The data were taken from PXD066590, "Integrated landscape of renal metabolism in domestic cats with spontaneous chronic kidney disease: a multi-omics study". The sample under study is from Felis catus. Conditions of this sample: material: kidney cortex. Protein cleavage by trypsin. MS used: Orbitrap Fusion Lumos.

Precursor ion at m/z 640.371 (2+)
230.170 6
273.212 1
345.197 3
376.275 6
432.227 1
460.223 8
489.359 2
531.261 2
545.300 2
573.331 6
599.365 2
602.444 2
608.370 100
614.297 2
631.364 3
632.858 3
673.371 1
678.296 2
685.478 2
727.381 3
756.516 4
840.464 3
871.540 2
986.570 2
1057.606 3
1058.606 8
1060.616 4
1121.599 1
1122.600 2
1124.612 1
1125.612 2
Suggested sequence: (+229.16)-DDAM(+15.99)LLK(+229.16) [90%]
PTMs: a TMT 6/10/11-plex tag on the N-terminus, oxidation on M4 and a TMT 6/10/11-plex tag on K7; Theoretical neutral mass: 1278.7259 Da; Explained intensity: 80%; Backbone bonds with an ion: 6 of 6; Source protein: 60 kDa heat shock protein, mitochondrial (A0ABI7YC12); Position in protein: 343-349; Stretches of unproven order: none
Identified fragments:
376.275,y1
489.359,y2
602.444,y3
345.197,b1
460.223,b2
531.261,b3
678.296,b4
685.478,y4-CH4SO
756.516,y5-CH4SO
871.540,y6-CH4SO
614.297,b4-CH4SO
727.381,b5-CH4SO
840.464,b6-CH4SO
432.227,a2
608.370,p-CH4SO 2+
631.364,p-H2O 2+
230.170,cleaved tag